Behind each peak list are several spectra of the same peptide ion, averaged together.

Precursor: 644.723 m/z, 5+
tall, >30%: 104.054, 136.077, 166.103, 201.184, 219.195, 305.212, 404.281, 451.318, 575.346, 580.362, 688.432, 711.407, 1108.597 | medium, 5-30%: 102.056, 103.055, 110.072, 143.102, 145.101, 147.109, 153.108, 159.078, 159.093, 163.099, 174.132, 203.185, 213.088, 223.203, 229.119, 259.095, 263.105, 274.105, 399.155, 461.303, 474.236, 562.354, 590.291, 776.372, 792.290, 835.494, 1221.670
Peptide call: [+304.2054]-VGNLFSADLFYSPDGEMFDVMEK[+304.2054] (prob. 0.90)
Modified residues: an iTRAQ 8-plex tag on the N-terminus and an iTRAQ 8-plex tag on K23 | Elemental formula: C132[13C]14H219N31[15N]2O44S2 | Calculated mass: 3218.5765 Da | From protein: Purine nucleoside phosphorylase DeoD-type (deoD, P0ABP8) | Position in protein: 151-173 | Organism: Escherichia coli
Peaks accounted for:
immonium E: 102.056
immonium M: 104.054
immonium Y: 136.077
int. SA: 159.078
int. PD: 213.088
int. DL: 229.119
int. FD: 263.105
int. SAD: 274.105
tag ion: 305.212
int. PDGE: 399.155
b1: 404.281
y1: 451.318
b2: 461.303
y2-H2O: 562.354
b3: 575.346
y2: 580.362
b4: 688.432
y3: 711.407
b5: 835.494
b8: 1108.597
b9: 1221.670

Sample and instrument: Derived from Escherichia coli. Tandem mass spectra were obtained by HCD.